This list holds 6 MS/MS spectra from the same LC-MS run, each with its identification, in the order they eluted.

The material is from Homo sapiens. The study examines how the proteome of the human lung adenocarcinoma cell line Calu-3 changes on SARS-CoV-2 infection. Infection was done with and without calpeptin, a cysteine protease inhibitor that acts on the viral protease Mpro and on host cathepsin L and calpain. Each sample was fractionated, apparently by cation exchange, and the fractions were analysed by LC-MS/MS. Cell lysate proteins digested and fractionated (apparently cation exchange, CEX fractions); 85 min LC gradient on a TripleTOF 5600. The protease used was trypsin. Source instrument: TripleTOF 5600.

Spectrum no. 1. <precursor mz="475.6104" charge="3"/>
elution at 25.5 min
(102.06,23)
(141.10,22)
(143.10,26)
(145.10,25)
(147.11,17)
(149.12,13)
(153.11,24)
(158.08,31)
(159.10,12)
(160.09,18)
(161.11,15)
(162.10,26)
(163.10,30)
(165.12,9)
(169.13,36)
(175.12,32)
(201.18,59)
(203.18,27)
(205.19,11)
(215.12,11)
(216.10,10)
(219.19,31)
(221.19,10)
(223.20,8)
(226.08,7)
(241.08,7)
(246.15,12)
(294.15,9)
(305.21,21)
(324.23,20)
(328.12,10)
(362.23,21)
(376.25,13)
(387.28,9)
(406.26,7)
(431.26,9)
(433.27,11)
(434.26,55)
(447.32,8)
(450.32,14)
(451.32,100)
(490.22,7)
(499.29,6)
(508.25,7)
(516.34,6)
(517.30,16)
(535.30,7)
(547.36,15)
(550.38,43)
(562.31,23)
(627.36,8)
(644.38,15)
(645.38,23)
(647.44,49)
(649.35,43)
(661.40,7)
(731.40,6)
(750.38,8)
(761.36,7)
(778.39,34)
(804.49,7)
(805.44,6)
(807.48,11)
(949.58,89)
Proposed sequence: (+304.21)-ETNEPVK(+304.21)
Confidence: 0.98
Labelled peaks:
(102.06,23) [imm E]
(141.10,22) [unknown]
(143.10,26) [unknown]
(145.10,25) [unknown]
(147.11,17) [unknown]
(149.12,13) [unknown]
(153.11,24) [unknown]
(158.08,31) [unknown]
(159.10,12) [unknown]
(160.09,18) [unknown]
(161.11,15) [unknown]
(162.10,26) [unknown]
(163.10,30) [unknown]
(165.12,9) [unknown]
(169.13,36) [unknown]
(175.12,32) [unknown]
(201.18,59) [unknown]
(203.18,27) [unknown]
(205.19,11) [unknown]
(215.12,11) [unknown]
(216.10,10) [unknown]
(219.19,31) [unknown]
(221.19,10) [unknown]
(223.20,8) [unknown]
(226.08,7) [unknown]
(241.08,7) [unknown]
(246.15,12) [unknown]
(294.15,9) [unknown]
(305.21,21) [unknown]
(324.23,20) [y3²⁺]
(328.12,10) [unknown]
(362.23,21) [unknown]
(376.25,13) [unknown]
(387.28,9) [unknown]
(406.26,7) [a1]
(431.26,9) [unknown]
(433.27,11) [unknown]
(434.26,55) [b1]
(447.32,8) [unknown]
(450.32,14) [unknown]
(451.32,100) [y1]
(490.22,7) [unknown]
(499.29,6) [unknown]
(508.25,7) [unknown]
(516.34,6) [unknown]
(517.30,16) [b2-H2O]
(535.30,7) [b2]
(547.36,15) [unknown]
(550.38,43) [y2]
(562.31,23) [unknown]
(627.36,8) [unknown]
(644.38,15) [unknown]
(645.38,23) [unknown]
(647.44,49) [y3]
(649.35,43) [b3]
(661.40,7) [unknown]
(731.40,6) [unknown]
(750.38,8) [unknown]
(761.36,7) [b4-NH3]
(778.39,34) [b4]
(804.49,7) [unknown]
(805.44,6) [unknown]
(807.48,11) [unknown]
(949.58,89) [unknown]

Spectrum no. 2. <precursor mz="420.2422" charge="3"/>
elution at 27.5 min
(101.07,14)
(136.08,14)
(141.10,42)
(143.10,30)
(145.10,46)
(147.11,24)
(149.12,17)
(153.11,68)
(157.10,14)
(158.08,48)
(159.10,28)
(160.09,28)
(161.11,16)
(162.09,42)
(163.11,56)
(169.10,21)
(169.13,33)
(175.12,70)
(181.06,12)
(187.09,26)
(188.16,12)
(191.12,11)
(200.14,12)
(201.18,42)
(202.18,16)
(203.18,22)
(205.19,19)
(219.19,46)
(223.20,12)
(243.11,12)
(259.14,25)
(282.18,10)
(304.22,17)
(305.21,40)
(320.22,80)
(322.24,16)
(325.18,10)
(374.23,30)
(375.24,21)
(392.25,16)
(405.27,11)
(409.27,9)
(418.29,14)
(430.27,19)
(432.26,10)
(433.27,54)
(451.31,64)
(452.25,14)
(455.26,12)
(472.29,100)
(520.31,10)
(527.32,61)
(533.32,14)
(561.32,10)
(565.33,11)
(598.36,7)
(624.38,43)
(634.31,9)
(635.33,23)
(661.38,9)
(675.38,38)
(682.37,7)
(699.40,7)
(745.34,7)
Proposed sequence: (+304.21)-SQDPPALAR
Confidence: 0.90
Labelled peaks:
(101.07,14) [imm Q]
(136.08,14) [unknown]
(141.10,42) [unknown]
(143.10,30) [unknown]
(145.10,46) [unknown]
(147.11,24) [unknown]
(149.12,17) [unknown]
(153.11,68) [unknown]
(157.10,14) [unknown]
(158.08,48) [unknown]
(159.10,28) [unknown]
(160.09,28) [unknown]
(161.11,16) [unknown]
(162.09,42) [unknown]
(163.11,56) [unknown]
(169.10,21) [unknown]
(169.13,33) [unknown]
(175.12,70) [y1]
(181.06,12) [unknown]
(187.09,26) [unknown]
(188.16,12) [unknown]
(191.12,11) [unknown]
(200.14,12) [unknown]
(201.18,42) [unknown]
(202.18,16) [unknown]
(203.18,22) [unknown]
(205.19,19) [unknown]
(219.19,46) [unknown]
(223.20,12) [unknown]
(243.11,12) [unknown]
(259.14,25) [unknown]
(282.18,10) [unknown]
(304.22,17) [unknown]
(305.21,40) [unknown]
(320.22,80) [unknown]
(322.24,16) [unknown]
(325.18,10) [unknown]
(374.23,30) [unknown]
(375.24,21) [unknown]
(392.25,16) [b1]
(405.27,11) [unknown]
(409.27,9) [unknown]
(418.29,14) [unknown]
(430.27,19) [y4]
(432.26,10) [unknown]
(433.27,54) [unknown]
(451.31,64) [unknown]
(452.25,14) [unknown]
(455.26,12) [unknown]
(472.29,100) [unknown]
(520.31,10) [b2]
(527.32,61) [y5]
(533.32,14) [unknown]
(561.32,10) [unknown]
(565.33,11) [unknown]
(598.36,7) [unknown]
(624.38,43) [y6]
(634.31,9) [unknown]
(635.33,23) [b3]
(661.38,9) [unknown]
(675.38,38) [unknown]
(682.37,7) [unknown]
(699.40,7) [unknown]
(745.34,7) [unknown]

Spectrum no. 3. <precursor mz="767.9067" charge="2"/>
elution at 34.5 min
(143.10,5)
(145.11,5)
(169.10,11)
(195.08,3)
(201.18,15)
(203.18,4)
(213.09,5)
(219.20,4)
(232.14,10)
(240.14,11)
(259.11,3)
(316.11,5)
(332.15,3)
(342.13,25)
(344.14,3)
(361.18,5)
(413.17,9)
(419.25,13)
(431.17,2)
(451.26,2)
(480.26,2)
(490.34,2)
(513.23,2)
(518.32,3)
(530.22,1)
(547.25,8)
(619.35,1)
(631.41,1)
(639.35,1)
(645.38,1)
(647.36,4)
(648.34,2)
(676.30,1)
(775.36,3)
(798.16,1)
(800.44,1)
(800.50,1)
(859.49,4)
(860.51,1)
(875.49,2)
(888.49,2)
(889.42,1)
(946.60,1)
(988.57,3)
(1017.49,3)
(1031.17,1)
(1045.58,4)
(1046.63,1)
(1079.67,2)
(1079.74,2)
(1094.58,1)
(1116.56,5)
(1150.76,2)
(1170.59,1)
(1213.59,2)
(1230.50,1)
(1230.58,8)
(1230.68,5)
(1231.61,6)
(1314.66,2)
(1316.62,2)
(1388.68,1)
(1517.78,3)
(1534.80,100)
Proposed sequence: (+304.21)-NVELVEGEEGR
Confidence: 0.99
Labelled peaks:
(143.10,5) [unknown]
(145.11,5) [unknown]
(169.10,11) [unknown]
(195.08,3) [unknown]
(201.18,15) [unknown]
(203.18,4) [unknown]
(213.09,5) [unknown]
(219.20,4) [unknown]
(232.14,10) [y2]
(240.14,11) [unknown]
(259.11,3) [unknown]
(316.11,5) [unknown]
(332.15,3) [unknown]
(342.13,25) [unknown]
(344.14,3) [unknown]
(361.18,5) [y3]
(413.17,9) [unknown]
(419.25,13) [b1]
(431.17,2) [unknown]
(451.26,2) [unknown]
(480.26,2) [unknown]
(490.34,2) [unknown]
(513.23,2) [unknown]
(518.32,3) [b2]
(530.22,1) [y5-NH3]
(547.25,8) [y5]
(619.35,1) [unknown]
(631.41,1) [unknown]
(639.35,1) [unknown]
(645.38,1) [unknown]
(647.36,4) [b3]
(648.34,2) [unknown]
(676.30,1) [y6]
(775.36,3) [y7]
(798.16,1) [unknown]
(800.44,1) [unknown]
(800.50,1) [unknown]
(859.49,4) [unknown]
(860.51,1) [unknown]
(875.49,2) [unknown]
(888.49,2) [unknown]
(889.42,1) [unknown]
(946.60,1) [unknown]
(988.57,3) [b6]
(1017.49,3) [y9]
(1031.17,1) [unknown]
(1045.58,4) [b7]
(1046.63,1) [unknown]
(1079.67,2) [unknown]
(1079.74,2) [unknown]
(1094.58,1) [unknown]
(1116.56,5) [y10]
(1150.76,2) [unknown]
(1170.59,1) [unknown]
(1213.59,2) [unknown]
(1230.50,1) [unknown]
(1230.58,8) [unknown]
(1230.68,5) [unknown]
(1231.61,6) [unknown]
(1314.66,2) [unknown]
(1316.62,2) [unknown]
(1388.68,1) [unknown]
(1517.78,3) [unknown]
(1534.80,100) [precursor]

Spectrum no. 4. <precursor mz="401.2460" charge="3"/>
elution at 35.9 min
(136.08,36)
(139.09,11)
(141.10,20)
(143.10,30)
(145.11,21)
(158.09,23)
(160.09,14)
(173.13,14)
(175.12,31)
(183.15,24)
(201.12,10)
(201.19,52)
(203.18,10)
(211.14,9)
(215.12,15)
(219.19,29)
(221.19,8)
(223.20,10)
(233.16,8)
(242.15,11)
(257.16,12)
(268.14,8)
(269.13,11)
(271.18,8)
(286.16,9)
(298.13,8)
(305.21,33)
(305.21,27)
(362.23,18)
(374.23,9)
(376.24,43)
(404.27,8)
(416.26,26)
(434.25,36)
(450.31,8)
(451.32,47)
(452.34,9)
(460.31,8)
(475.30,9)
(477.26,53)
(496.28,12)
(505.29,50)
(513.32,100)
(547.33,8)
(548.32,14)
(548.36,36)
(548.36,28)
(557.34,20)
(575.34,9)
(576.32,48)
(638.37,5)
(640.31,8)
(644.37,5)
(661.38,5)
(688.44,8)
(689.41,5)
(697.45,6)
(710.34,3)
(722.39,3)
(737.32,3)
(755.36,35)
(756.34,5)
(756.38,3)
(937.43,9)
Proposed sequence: (+304.21)-AEALPLQR
Confidence: 0.99
Labelled peaks:
(136.08,36) [unknown]
(139.09,11) [unknown]
(141.10,20) [unknown]
(143.10,30) [unknown]
(145.11,21) [unknown]
(158.09,23) [unknown]
(160.09,14) [unknown]
(173.13,14) [unknown]
(175.12,31) [y1]
(183.15,24) [unknown]
(201.12,10) [unknown]
(201.19,52) [unknown]
(203.18,10) [unknown]
(211.14,9) [unknown]
(215.12,15) [unknown]
(219.19,29) [unknown]
(221.19,8) [unknown]
(223.20,10) [unknown]
(233.16,8) [unknown]
(242.15,11) [unknown]
(257.16,12) [y4²⁺]
(268.14,8) [unknown]
(269.13,11) [unknown]
(271.18,8) [unknown]
(286.16,9) [unknown]
(298.13,8) [unknown]
(305.21,33) [unknown]
(305.21,27) [intact tag]
(362.23,18) [unknown]
(374.23,9) [unknown]
(376.24,43) [b1]
(404.27,8) [unknown]
(416.26,26) [y3]
(434.25,36) [unknown]
(450.31,8) [unknown]
(451.32,47) [unknown]
(452.34,9) [unknown]
(460.31,8) [unknown]
(475.30,9) [unknown]
(477.26,53) [unknown]
(496.28,12) [y4-NH3]
(505.29,50) [b2]
(513.32,100) [y4]
(547.33,8) [unknown]
(548.32,14) [unknown]
(548.36,36) [unknown]
(548.36,28) [unknown]
(557.34,20) [unknown]
(575.34,9) [unknown]
(576.32,48) [b3]
(638.37,5) [unknown]
(640.31,8) [unknown]
(644.37,5) [unknown]
(661.38,5) [unknown]
(688.44,8) [unknown]
(689.41,5) [b4]
(697.45,6) [unknown]
(710.34,3) [unknown]
(722.39,3) [unknown]
(737.32,3) [unknown]
(755.36,35) [unknown]
(756.34,5) [unknown]
(756.38,3) [unknown]
(937.43,9) [unknown]

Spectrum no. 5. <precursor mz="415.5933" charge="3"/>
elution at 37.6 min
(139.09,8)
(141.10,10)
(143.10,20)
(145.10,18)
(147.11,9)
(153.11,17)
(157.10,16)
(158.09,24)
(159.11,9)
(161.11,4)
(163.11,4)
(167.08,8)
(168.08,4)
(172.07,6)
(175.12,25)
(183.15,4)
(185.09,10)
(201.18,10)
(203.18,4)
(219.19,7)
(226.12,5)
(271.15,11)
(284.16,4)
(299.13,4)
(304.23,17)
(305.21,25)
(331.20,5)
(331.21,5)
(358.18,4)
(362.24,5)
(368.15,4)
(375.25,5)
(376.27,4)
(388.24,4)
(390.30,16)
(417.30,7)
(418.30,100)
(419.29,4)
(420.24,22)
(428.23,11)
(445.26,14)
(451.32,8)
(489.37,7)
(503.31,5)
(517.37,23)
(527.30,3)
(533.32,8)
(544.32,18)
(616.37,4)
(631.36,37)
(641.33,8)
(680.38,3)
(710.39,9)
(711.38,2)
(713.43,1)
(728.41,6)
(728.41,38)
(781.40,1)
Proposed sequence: (+304.21)-LVPSVNGVR
Confidence: 0.99
Labelled peaks:
(139.09,8) [unknown]
(141.10,10) [unknown]
(143.10,20) [unknown]
(145.10,18) [unknown]
(147.11,9) [unknown]
(153.11,17) [unknown]
(157.10,16) [int GV]
(158.09,24) [unknown]
(159.11,9) [unknown]
(161.11,4) [unknown]
(163.11,4) [unknown]
(167.08,8) [int PS-H2O]
(168.08,4) [unknown]
(172.07,6) [int NG]
(175.12,25) [y1]
(183.15,4) [unknown]
(185.09,10) [int PS]
(201.18,10) [unknown]
(203.18,4) [unknown]
(219.19,7) [unknown]
(226.12,5) [unknown]
(271.15,11) [unknown]
(284.16,4) [int VPS]
(299.13,4) [unknown]
(304.23,17) [unknown]
(305.21,25) [unknown]
(331.20,5) [unknown]
(331.21,5) [y3]
(358.18,4) [unknown]
(362.24,5) [unknown]
(368.15,4) [unknown]
(375.25,5) [unknown]
(376.27,4) [unknown]
(388.24,4) [unknown]
(390.30,16) [a1]
(417.30,7) [unknown]
(418.30,100) [b1]
(419.29,4) [unknown]
(420.24,22) [unknown]
(428.23,11) [y4-NH3]
(445.26,14) [y4]
(451.32,8) [unknown]
(489.37,7) [a2]
(503.31,5) [unknown]
(517.37,23) [b2]
(527.30,3) [y5-NH3]
(533.32,8) [unknown]
(544.32,18) [y5]
(616.37,4) [unknown]
(631.36,37) [y6]
(641.33,8) [unknown]
(680.38,3) [unknown]
(710.39,9) [y7-H2O]
(711.38,2) [y7-NH3]
(713.43,1) [unknown]
(728.41,6) [y7]
(728.41,38) [unknown]
(781.40,1) [unknown]

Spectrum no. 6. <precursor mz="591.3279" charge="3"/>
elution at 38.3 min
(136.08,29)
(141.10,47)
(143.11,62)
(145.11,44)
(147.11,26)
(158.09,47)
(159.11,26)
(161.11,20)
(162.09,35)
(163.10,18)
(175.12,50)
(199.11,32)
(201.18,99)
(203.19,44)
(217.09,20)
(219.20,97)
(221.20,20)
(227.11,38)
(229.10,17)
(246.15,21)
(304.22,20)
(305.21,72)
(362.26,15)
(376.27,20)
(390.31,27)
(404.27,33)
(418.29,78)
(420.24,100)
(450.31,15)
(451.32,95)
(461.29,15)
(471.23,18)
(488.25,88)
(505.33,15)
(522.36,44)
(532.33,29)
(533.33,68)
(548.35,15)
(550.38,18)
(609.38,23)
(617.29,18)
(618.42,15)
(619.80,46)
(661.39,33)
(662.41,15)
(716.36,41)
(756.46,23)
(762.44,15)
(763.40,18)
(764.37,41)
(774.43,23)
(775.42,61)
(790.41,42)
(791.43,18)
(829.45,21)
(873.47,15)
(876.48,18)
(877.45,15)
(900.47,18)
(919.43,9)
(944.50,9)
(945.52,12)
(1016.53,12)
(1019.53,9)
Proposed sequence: (+304.21)-DLQEPEFSAK(+304.21)
Confidence: 0.99
Labelled peaks:
(136.08,29) [unknown]
(141.10,47) [unknown]
(143.11,62) [unknown]
(145.11,44) [unknown]
(147.11,26) [unknown]
(158.09,47) [unknown]
(159.11,26) [unknown]
(161.11,20) [unknown]
(162.09,35) [unknown]
(163.10,18) [unknown]
(175.12,50) [unknown]
(199.11,32) [unknown]
(201.18,99) [unknown]
(203.19,44) [unknown]
(217.09,20) [unknown]
(219.20,97) [unknown]
(221.20,20) [unknown]
(227.11,38) [unknown]
(229.10,17) [unknown]
(246.15,21) [unknown]
(304.22,20) [unknown]
(305.21,72) [unknown]
(362.26,15) [unknown]
(376.27,20) [unknown]
(390.31,27) [unknown]
(404.27,33) [unknown]
(418.29,78) [unknown]
(420.24,100) [b1]
(450.31,15) [unknown]
(451.32,95) [y1]
(461.29,15) [unknown]
(471.23,18) [unknown]
(488.25,88) [unknown]
(505.33,15) [a2]
(522.36,44) [y2]
(532.33,29) [unknown]
(533.33,68) [b2]
(548.35,15) [unknown]
(550.38,18) [unknown]
(609.38,23) [unknown]
(617.29,18) [unknown]
(618.42,15) [unknown]
(619.80,46) [unknown]
(661.39,33) [b3]
(662.41,15) [unknown]
(716.36,41) [unknown]
(756.46,23) [y4]
(762.44,15) [unknown]
(763.40,18) [unknown]
(764.37,41) [unknown]
(774.43,23) [unknown]
(775.42,61) [unknown]
(790.41,42) [unknown]
(791.43,18) [unknown]
(829.45,21) [unknown]
(873.47,15) [unknown]
(876.48,18) [unknown]
(877.45,15) [unknown]
(900.47,18) [unknown]
(919.43,9) [unknown]
(944.50,9) [unknown]
(945.52,12) [unknown]
(1016.53,12) [b6]
(1019.53,9) [unknown]